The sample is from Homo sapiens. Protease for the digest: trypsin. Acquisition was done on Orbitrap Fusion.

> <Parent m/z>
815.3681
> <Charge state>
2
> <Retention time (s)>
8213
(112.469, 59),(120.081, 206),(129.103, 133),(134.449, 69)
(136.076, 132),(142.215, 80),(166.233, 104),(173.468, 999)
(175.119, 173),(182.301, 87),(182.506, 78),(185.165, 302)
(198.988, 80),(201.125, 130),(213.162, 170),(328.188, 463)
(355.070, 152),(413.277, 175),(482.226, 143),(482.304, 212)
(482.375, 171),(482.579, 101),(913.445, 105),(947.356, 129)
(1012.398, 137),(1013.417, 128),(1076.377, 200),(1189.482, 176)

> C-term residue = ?
The residue is arginine (R).

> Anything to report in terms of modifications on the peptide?
Yes, it has carboxymethylation on C9 and oxidation on M10.

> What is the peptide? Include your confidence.
VLDILEDYC[Carboxymethyl]M[Oxidation]WR - secure, 99%

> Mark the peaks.
136.076 Y immonium
175.119 y1
185.165 a2
213.162 b2
328.188 b3
947.356 y6
1076.377 y7
1189.482 y8

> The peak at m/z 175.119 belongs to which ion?
The peak at m/z 175.119 is assigned to y1, which represents the last residue (R), charge 1+.

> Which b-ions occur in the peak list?
b2 and b3.